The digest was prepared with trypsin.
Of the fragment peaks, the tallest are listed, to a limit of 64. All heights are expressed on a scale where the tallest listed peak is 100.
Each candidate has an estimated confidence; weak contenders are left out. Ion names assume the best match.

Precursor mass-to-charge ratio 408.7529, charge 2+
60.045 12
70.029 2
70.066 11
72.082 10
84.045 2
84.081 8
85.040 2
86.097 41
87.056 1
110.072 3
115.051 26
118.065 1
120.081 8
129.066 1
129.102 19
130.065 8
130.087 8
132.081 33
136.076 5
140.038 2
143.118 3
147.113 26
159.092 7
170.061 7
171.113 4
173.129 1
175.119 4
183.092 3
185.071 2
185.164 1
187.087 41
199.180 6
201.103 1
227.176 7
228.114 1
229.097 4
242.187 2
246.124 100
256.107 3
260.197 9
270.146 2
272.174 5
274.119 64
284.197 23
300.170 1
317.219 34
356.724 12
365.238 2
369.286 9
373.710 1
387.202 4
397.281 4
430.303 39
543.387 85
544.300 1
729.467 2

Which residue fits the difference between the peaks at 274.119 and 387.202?
Delta = 113.083; match: leucine or isoleucine (L/I) (residue mass 113.084).

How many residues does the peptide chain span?
A total of 7 residues.

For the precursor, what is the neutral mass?
M = (m/z − 1.00728) × 2 = 815.491 Da.

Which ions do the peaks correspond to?
m/z 147.113: y1
m/z 260.197: y2
m/z 317.219: y3
m/z 430.303: y4
m/z 543.387: y5
m/z 729.467: y6
m/z 365.238: y6^2
m/z 274.119: b2
m/z 387.202: b3
m/z 129.102: y1-H2O
m/z 130.087: y1-NH3
m/z 242.187: y2-H2O
m/z 356.724: y6-NH3^2
m/z 256.107: b2-H2O
m/z 60.045: a1
m/z 246.124: a2
m/z 143.118: internal LG-CO
m/z 171.113: internal LG
m/z 199.180: internal IL-CO
m/z 227.176: internal IL
m/z 272.174: internal WI-CO
m/z 284.197: internal ILG
m/z 300.170: internal WI
m/z 397.281: internal ILGL
m/z 84.081: imm. K-NH3
m/z 86.097: imm. L/I
m/z 159.092: imm. W

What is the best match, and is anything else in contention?
SWILGLK
How sure: very high, 99%
Close rivals: none in contention

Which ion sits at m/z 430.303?
m/z 430.303 = y4; the last 4 residues (LGLK), charge 1+.